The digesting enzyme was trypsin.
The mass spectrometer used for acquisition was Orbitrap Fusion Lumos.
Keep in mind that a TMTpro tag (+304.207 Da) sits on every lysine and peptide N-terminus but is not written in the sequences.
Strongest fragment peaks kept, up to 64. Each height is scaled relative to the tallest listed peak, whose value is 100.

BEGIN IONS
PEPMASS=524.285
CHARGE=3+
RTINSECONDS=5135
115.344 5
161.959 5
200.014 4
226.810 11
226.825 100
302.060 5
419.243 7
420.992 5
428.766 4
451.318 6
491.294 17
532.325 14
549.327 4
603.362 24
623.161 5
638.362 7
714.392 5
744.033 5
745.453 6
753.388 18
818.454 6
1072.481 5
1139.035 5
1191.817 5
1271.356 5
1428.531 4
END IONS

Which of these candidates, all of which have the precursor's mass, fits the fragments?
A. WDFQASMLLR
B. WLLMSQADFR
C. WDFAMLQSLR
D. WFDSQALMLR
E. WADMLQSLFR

D
Matched b and y ions: 4 for A, 1 for B, 3 for C, 7 for D and 1 for E.

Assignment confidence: high
Peak labels:
| m/z | ion |
|---|---|
| 419.243 | y3+ |
| 491.294 | b1+ |
| 532.325 | y4+ |
| 603.362 | y5+ |
| 638.362 | b2+ |
| 714.392 | y6-NH3+ |
| 753.388 | b3+ |
| 818.454 | y7+ |